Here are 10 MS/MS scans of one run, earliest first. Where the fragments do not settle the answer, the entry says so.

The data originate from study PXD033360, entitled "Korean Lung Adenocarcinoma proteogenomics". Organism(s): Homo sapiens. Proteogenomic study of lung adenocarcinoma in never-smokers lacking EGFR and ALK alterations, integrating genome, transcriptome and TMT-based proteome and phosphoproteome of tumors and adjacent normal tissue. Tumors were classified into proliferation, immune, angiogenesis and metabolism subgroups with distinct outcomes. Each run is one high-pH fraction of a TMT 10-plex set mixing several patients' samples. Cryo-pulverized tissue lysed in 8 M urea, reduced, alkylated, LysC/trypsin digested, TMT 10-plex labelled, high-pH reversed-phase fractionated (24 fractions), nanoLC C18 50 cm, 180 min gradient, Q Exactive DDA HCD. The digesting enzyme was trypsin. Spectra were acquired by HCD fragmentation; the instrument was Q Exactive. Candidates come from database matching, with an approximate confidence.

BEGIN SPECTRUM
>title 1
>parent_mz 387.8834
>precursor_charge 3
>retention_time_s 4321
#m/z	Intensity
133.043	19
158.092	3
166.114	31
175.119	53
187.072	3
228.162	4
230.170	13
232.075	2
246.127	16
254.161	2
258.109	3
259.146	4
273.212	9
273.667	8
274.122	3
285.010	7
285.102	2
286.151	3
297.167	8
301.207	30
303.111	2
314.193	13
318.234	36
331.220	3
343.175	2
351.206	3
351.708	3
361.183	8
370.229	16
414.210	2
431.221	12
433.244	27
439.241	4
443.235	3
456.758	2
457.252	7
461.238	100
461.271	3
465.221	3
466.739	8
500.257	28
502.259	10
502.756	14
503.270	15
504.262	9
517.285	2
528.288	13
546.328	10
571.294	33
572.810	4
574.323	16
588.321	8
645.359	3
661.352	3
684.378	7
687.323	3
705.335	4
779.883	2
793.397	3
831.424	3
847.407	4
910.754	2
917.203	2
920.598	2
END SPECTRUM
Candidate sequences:
* [TMT6plex]-AC[Carbamidomethyl]IAGERR (very high)
Bond coverage: 6 of 7
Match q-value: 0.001
Cleavage: one end was not made by the enzyme
Fragment matches: 175.12 is y1 +R; 331.22 is y2 +R; 166.11 is y2^2+; 517.29 is y4 +GE; 259.15 is y4^2+; 588.32 is y5 +A; 351.21 is y6^2+ +I; 431.22 is y7^2+ +C[Carbamidomethyl]; 301.21 is b1 +[TMT6plex]-A; 461.24 is b2 +C[Carbamidomethyl]; 574.32 is b3 +I; 645.36 is b4 +A; 831.42 is b6 +GE; 158.09 is y1-17; 314.19 is y2-17; 500.26 is y4-17; 571.29 is y5-17; 286.15 is y5-17^2+; 273.21 is a1; 433.24 is a2; 546.33 is a3; 187.07 is internal GE; 246.13 is internal C[Carbamidomethyl]I-28; 258.11 is internal AGE; 274.12 is internal C[Carbamidomethyl]I; 414.21 is internal AGER; 133.04 is immonium C(cam); 230.17 is tag ion

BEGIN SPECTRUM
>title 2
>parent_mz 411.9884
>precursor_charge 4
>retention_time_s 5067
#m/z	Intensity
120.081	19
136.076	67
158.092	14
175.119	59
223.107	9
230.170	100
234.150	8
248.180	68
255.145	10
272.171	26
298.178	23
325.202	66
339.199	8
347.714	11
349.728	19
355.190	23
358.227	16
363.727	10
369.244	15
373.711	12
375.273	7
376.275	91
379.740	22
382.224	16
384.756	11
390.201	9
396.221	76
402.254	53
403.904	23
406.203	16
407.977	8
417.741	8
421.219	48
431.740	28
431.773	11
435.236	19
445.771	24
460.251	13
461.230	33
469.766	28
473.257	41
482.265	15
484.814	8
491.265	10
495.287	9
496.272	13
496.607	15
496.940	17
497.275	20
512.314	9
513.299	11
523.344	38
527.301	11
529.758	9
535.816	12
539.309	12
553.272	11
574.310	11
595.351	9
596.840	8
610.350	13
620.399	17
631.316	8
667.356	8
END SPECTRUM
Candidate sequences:
* [TMT6plex]-K[TMT6plex]TDSYRYPR selected as M+1 (very high)
Bond coverage: 6 of 8
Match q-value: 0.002
Protein: Dipeptidyl peptidase 9 (DPP9, Q86TI2)
Fragment matches: 175.12 is y1 +R; 272.17 is y2 +P; 435.24 is y3 +Y; 421.22 is y6^2+ +SYR; 402.25 is b3^2+ +[TMT6plex]-K[TMT6plex]TD; 445.77 is b4^2+ +S; 527.30 is b5^2+ +Y; 403.90 is b6^3+ +R; 158.09 is y1-17; 255.15 is y2-17; 574.31 is y4-17; 596.84 is b6-17^2+; 136.08 is immonium Y; 230.17 is tag ion

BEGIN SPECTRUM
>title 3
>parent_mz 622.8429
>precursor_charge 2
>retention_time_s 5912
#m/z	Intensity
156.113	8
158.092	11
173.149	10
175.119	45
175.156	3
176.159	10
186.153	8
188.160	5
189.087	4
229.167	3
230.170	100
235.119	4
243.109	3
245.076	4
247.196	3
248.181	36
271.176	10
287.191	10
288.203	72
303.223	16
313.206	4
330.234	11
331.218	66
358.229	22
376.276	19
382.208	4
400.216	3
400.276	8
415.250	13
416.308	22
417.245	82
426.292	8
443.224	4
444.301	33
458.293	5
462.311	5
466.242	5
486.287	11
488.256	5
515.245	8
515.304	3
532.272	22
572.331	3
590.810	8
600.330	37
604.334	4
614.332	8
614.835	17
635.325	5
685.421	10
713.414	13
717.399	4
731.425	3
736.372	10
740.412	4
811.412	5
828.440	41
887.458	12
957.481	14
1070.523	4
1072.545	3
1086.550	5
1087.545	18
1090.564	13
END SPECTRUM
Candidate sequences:
* [TMT6plex]-QGANIN[Deamidated]EIR (very high)
Bond coverage: 8 of 8
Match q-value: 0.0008
Protein: Poly(rC)-binding protein 1 (PCBP1, Q15365)
Fragment matches: 175.12 is y1 +R; 288.20 is y2 +I; 417.25 is y3 +E; 532.27 is y4 +N[Deamidated]; 887.46 is y8; 358.23 is b1 +[TMT6plex]-Q; 415.25 is b2 +G; 486.29 is b3 +A; 600.33 is b4 +N; 713.41 is b5 +I; 828.44 is b6 +N[Deamidated]; 957.48 is b7 +E; 158.09 is y1-17; 271.18 is y2-17; 400.22 is y3-17; 515.25 is y4-17; 811.41 is b6-17; 330.23 is a1; 458.29 is a3; 572.33 is a4; 685.42 is a5; 614.33 is precursor-17^2+; 243.11 is internal GAN; 245.08 is internal N[Deamidated]E; 230.17 is tag ion

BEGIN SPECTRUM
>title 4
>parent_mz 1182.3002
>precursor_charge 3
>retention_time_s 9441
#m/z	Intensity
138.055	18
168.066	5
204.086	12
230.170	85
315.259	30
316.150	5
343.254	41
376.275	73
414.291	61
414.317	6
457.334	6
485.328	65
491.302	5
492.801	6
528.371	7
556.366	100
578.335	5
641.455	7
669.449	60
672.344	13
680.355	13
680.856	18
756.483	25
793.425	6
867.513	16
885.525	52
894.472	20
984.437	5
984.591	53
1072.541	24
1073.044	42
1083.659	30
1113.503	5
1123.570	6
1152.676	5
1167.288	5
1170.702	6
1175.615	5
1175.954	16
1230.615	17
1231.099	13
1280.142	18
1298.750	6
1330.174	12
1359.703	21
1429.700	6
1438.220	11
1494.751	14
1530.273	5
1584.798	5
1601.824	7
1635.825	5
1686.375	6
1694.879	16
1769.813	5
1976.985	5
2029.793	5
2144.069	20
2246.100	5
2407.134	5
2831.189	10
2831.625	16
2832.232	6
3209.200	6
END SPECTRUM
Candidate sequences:
* [TMT6plex]-LAAAISEVVSQTPASTTQAGAPPRDTSQSDK[TMT6plex] selected as M+2 (moderate)
* [TMT6plex]-LAAAISEVVSQTPASTTQ[Deamidated]AGAPPRDTSQSDK[TMT6plex] selected as M+1 (very low)
Protein: Calpastatin (CAST, P20810)
Fragment matches, taking the likeliest candidate: 376.28 is y1 +K[TMT6plex]; 491.30 is y2 +D; 578.34 is y3 +S; 793.43 is y5 +SQ; 894.47 is y6 +T; 1359.70 is y10; 680.36 is y10^2+; 2144.07 is y19; 1072.54 is y19^2+; 1230.62 is y22^2+ +SQT; 1280.14 is y23^2+ +V; 343.25 is b1 +[TMT6plex]-L; 414.29 is b2 +A; 485.33 is b3 +A; 556.37 is b4 +A; 669.45 is b5 +I; 756.48 is b6 +S; 885.53 is b7 +E; 984.59 is b8 +V; 1083.66 is b9 +V; 1170.70 is b10 +S; 1298.75 is b11 +Q; 867.51 is b7-18; 1152.68 is b10-18; 315.26 is a1; 457.33 is a3; 528.37 is a4; 641.46 is a5; 1175.62 is precursor-18^3+; 1175.95 is precursor-17^3+; 316.15 is internal SEV; 230.17 is tag ion; 680.86 is y10^2+ 13C; 1073.04 is y19^2+ 13C

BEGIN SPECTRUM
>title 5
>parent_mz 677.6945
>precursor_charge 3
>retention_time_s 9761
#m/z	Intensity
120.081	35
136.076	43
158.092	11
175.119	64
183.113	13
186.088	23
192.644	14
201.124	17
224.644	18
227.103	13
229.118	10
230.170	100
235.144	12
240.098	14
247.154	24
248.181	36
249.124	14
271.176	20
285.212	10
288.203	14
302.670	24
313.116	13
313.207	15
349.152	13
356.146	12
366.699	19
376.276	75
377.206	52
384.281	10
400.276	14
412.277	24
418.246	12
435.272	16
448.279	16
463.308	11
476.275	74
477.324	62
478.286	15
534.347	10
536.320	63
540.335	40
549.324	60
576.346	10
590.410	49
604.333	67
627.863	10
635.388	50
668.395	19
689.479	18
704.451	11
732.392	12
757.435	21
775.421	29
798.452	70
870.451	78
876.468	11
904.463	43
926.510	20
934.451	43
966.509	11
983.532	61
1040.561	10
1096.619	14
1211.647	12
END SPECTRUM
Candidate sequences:
* [TMT6plex]-M[Oxidation]VQQSDLGQYVTFLR selected as M+1 (very high)
Bond coverage: 14 of 14
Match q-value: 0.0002
Protein: Alpha-1,3/1,6-mannosyltransferase ALG2 (ALG2, Q9H553)
Fragment matches: 175.12 is y1 +R; 288.20 is y2 +L; 435.27 is y3 +F; 536.32 is y4 +T; 635.39 is y5 +V; 798.45 is y6 +Y; 926.51 is y7 +Q; 983.53 is y8 +G; 1096.62 is y9 +L; 1211.65 is y10 +D; 377.21 is b1 +[TMT6plex]-M[Oxidation]; 476.28 is b2 +V; 604.33 is b3 +Q; 732.39 is b4 +Q; 934.45 is b6 +SD; 158.09 is y1-17; 271.18 is y2-17; 418.25 is y3-17; 966.51 is y8-17; 412.28 is b2-64; 540.34 is b3-64; 668.40 is b4-64; 870.45 is b6-64; 1040.56 is b8-64; 448.28 is a2; 183.11 is internal VT-18; 186.09 is internal GQ; 201.12 is internal VT; 229.12 is internal DL; 249.12 is internal TF; 349.15 is internal GQY; 120.08 is immonium F; 136.08 is immonium Y; 230.17 is tag ion

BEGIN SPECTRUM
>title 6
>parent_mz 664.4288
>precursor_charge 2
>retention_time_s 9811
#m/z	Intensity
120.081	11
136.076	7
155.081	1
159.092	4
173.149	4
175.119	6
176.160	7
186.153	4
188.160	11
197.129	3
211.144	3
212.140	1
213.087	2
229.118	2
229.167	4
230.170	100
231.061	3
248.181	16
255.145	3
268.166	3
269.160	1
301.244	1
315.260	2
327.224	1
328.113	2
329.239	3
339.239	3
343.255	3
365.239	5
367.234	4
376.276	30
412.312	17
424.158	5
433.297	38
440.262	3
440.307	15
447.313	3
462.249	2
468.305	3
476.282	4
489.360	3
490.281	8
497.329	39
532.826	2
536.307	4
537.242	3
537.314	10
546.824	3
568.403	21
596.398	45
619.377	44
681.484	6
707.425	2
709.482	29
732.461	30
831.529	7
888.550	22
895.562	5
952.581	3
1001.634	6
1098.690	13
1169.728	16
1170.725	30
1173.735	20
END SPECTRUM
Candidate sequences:
* [TMT6plex]-PLGVIWGK[TMT6plex] (very high)
Bond coverage: 7 of 7
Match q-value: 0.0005
Protein: Ubiquitin-like domain-containing CTD phosphatase 1 (UBLCP1, Q8WVY7)
Fragment matches: 376.28 is y1 +K[TMT6plex]; 433.30 is y2 +G; 619.38 is y3 +W; 732.46 is y4 +I; 831.53 is y5 +V; 888.55 is y6 +G; 1001.63 is y7 +L; 327.22 is b1 +[TMT6plex]-P; 440.31 is b2 +L; 497.33 is b3 +G; 596.40 is b4 +V; 709.48 is b5 +I; 895.56 is b6 +W; 952.58 is b7 +G; 412.31 is a2; 568.40 is a4; 681.48 is a5; 159.09 is immonium W; 230.17 is tag ion

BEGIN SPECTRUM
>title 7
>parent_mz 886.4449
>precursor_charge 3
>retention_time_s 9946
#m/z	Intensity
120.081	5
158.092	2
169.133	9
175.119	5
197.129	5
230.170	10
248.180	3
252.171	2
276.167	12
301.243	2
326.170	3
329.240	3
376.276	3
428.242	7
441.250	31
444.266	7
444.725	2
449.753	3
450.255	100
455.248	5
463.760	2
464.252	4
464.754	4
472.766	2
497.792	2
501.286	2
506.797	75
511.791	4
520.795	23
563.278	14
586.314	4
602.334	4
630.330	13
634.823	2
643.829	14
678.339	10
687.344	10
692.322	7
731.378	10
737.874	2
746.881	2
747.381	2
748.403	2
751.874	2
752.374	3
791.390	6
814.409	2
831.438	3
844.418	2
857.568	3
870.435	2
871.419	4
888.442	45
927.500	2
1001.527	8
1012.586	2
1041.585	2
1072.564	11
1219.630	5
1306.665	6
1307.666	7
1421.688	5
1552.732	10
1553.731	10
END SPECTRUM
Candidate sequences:
* [TMT6plex]-VDGETM[Oxidation]IIMDSFALPVEGTETR selected as M+1 (high)
* [TMT6plex]-VDGETMIIM[Oxidation]DSFALPVEGTETR selected as M+1 (very low)
Bond coverage: 17 of 21
Protein: COP9 signalosome complex subunit 5 (COPS5, Q92905)
Fragment matches, taking the likeliest candidate: 175.12 is y1 +R; 276.17 is y2 +T; 563.28 is y5 +GTE; 692.32 is y6 +E; 791.39 is y7 +V; 888.44 is y8 +P; 444.73 is y8^2+; 1001.53 is y9 +L; 1072.56 is y10 +A; 1219.63 is y11 +F; 1306.67 is y12 +S; 1421.69 is y13 +D; 1552.73 is y14 +M; 329.24 is b1 +[TMT6plex]-V; 444.27 is b2 +D; 501.29 is b3 +G; 630.33 is b4 +E; 731.38 is b5 +T; 158.09 is y1-17; 870.44 is y8-18; 871.42 is y8-17; 814.41 is b6-64; 927.50 is b7-64; 301.24 is a1; 602.33 is a4; 326.17 is internal PVE; 120.08 is immonium F; 230.17 is tag ion; 1307.67 is y12 13C; 1553.73 is y14 13C

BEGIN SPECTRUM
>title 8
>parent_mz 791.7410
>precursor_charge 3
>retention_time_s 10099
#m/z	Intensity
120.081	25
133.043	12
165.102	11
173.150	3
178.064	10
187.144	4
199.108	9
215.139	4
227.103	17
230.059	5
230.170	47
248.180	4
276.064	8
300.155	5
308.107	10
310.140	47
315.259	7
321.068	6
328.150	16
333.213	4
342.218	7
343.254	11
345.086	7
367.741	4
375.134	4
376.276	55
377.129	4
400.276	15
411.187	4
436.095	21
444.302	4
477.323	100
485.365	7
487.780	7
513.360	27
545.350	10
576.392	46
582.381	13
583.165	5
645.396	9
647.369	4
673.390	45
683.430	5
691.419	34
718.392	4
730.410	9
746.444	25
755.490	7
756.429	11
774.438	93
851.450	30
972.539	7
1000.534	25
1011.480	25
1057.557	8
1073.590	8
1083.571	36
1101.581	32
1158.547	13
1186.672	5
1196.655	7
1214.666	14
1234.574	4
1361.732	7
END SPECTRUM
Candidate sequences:
* [TMT6plex]-LGLC[Carbamidomethyl]TPETLFC[Carbamidomethyl]C[Carbamidomethyl]DVTK[TMT6plex] selected as M+1 (very high)
Bond coverage: 14 of 15
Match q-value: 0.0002
Protein: Interferon-induced protein 44 (IFI44, Q8TCB0)
Fragment matches: 376.28 is y1 +K[TMT6plex]; 477.32 is y2 +T; 576.39 is y3 +V; 691.42 is y4 +D; 851.45 is y5 +C[Carbamidomethyl]; 1011.48 is y6 +C[Carbamidomethyl]; 1158.55 is y7 +F; 343.25 is b1 +[TMT6plex]-L; 400.28 is b2 +G; 513.36 is b3 +L; 673.39 is b4 +C[Carbamidomethyl]; 774.44 is b5 +T; 1000.53 is b7 +PE; 1101.58 is b8 +T; 1214.67 is b9 +L; 1361.73 is b10 +F; 756.43 is b5-18; 1083.57 is b8-18; 1196.66 is b9-18; 315.26 is a1; 485.37 is a3; 645.40 is a4; 746.44 is a5; 972.54 is a7; 1073.59 is a8; 1186.67 is a9; 187.14 is internal TL-28; 199.11 is internal TP; 215.14 is internal TL; 227.10 is internal PE; 276.06 is internal C[Carbamidomethyl]D; 308.11 is internal FC[Carbamidomethyl]; 310.14 is internal TPE-18; 321.07 is internal C[Carbamidomethyl]C[Carbamidomethyl]; 328.15 is internal TPE; 375.13 is internal C[Carbamidomethyl]DV; 436.10 is internal C[Carbamidomethyl]C[Carbamidomethyl]D; 583.17 is internal FC[Carbamidomethyl]C[Carbamidomethyl]D; 120.08 is immonium F; 133.04 is immonium C(cam); 230.17 is tag ion

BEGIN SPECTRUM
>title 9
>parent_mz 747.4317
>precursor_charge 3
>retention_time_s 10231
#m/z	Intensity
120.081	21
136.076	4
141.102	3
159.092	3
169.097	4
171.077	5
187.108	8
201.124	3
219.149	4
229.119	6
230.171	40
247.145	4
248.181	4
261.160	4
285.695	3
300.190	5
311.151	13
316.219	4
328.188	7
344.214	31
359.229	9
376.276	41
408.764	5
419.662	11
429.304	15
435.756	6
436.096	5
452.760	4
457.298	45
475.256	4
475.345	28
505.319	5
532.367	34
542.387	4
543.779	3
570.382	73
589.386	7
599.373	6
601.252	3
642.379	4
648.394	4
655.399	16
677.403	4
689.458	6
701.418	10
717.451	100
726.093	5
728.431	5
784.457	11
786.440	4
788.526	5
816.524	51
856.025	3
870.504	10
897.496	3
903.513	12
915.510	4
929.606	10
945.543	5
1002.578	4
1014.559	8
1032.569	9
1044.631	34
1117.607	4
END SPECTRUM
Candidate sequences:
* [TMT6plex]-NILFVIDVSGSM[Oxidation]WGVK[TMT6plex] selected as M+1 (high)
Bond coverage: 10 of 15
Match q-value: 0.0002
Protein: Inter-alpha-trypsin inhibitor heavy chain H2 (ITIH2, P19823)
Fragment matches: 376.28 is y1 +K[TMT6plex]; 475.35 is y2 +V; 532.37 is y3 +G; 344.21 is b1 +[TMT6plex]-N; 457.30 is b2 +I; 570.38 is b3 +L; 717.45 is b4 +F; 816.52 is b5 +V; 929.61 is b6 +I; 1044.63 is b7 +D; 701.42 is y4-17; 945.54 is y7-64; 1032.57 is y8-64; 316.22 is a1; 429.30 is a2; 542.39 is a3; 689.46 is a4; 788.53 is a5; 169.10 is internal VS-18; 187.11 is internal VS; 201.12 is internal ID-28; 219.15 is internal FV-28; 229.12 is internal ID; 247.15 is internal FV; 261.16 is internal LF; 328.19 is internal VID; 475.26 is internal FVID; 120.08 is immonium F; 159.09 is immonium W; 230.17 is tag ion

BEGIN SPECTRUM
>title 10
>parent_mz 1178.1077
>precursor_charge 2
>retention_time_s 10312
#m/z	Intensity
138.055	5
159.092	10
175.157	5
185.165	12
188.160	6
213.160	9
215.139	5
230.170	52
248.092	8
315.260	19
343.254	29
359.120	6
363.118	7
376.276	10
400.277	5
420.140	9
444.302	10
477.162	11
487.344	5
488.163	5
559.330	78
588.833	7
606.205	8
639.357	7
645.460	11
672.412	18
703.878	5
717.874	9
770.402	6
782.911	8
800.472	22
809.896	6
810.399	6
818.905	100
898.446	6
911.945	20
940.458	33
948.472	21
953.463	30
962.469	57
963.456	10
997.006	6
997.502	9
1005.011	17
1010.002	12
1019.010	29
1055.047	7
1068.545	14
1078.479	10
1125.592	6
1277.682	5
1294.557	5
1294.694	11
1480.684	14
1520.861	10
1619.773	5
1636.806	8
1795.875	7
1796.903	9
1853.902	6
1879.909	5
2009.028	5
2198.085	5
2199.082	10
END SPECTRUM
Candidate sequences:
* [TMT6plex]-LTDIQYGREESDWTIVLS selected as M+1 (very high)
Bond coverage: 11 of 17
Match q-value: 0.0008
Protein: Branched-chain-amino-acid aminotransferase, cytosolic (BCAT1, P54687)
Fragment matches: 1795.88 is y15; 898.45 is y15^2+; 343.25 is b1 +[TMT6plex]-L; 444.30 is b2 +T; 559.33 is b3 +D; 672.41 is b4 +I; 800.47 is b5 +Q; 717.87 is b10^2+; 1636.81 is b12 +SD; 818.91 is b12^2+; 911.95 is b13^2+ +W; 962.47 is b14^2+ +T; 1019.01 is b15^2+ +I; 1068.55 is b16^2+ +V; 1619.77 is b12-17; 809.90 is b12-18^2+; 810.40 is b12-17^2+; 953.46 is b14-18^2+; 1010.00 is b15-18^2+; 315.26 is a1; 185.17 is internal IV-28; 213.16 is internal IV; 215.14 is internal TI; 159.09 is immonium W; 230.17 is tag ion